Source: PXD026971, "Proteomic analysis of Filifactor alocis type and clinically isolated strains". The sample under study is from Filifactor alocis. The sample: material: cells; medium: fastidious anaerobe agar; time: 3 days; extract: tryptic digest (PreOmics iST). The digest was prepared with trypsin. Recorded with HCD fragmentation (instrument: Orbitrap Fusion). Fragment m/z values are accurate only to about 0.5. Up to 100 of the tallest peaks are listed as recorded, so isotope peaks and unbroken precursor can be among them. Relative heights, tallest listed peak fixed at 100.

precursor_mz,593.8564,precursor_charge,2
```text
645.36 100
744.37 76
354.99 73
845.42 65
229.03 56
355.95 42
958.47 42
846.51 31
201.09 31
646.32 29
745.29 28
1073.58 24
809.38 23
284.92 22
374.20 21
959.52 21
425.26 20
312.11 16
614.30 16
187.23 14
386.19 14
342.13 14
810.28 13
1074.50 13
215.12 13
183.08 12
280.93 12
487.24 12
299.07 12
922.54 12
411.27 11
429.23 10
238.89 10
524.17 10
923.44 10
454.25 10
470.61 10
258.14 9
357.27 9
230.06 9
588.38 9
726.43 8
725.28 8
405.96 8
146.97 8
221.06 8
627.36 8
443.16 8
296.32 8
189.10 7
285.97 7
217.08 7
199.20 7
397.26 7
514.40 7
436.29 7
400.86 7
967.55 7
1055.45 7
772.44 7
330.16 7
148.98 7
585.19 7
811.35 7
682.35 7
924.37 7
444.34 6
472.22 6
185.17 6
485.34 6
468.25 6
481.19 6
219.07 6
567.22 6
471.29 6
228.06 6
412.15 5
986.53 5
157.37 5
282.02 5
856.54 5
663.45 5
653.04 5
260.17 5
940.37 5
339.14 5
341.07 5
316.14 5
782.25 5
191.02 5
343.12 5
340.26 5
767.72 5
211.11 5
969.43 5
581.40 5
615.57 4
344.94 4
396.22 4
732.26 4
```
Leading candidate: IDLTVGTLNLK
Conf.: 99%
Other possibilities: none found
Formula: C53H95N13O17
Error: +1.1 ppm
Bonds covered: 10 of 10
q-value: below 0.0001
Protein: LPXTG-motif cell wall anchor domain protein (HMPREF0389_01424, D6GTI6)
Protein positions: 802-812
Observed mass: 1185.698 Da
Stretches of unproven order: none
Peak identities:
* 146.97 = y1
* 201.09 = a2
* 211.11 = b2-H2O
* 229.03 = b2
* 260.17 = y2
* 342.13 = b3
* 374.20 = y3
* 425.26 = b4-H2O
* 443.16 = b4
* 487.24 = y4
* 524.17 = b5-H2O
* 588.38 = y5
* 627.36 = y6-H2O
* 645.36 = y6
* 646.32 = y6 isotope
* 682.35 = b7-H2O
* 744.37 = y7
* 745.29 = y7 isotope
* 845.42 = y8
* 846.51 = y8 isotope
* 958.47 = y9
* 959.52 = y9 isotope
* 1055.45 = y10-H2O
* 1073.58 = y10
* 1074.50 = y10 isotope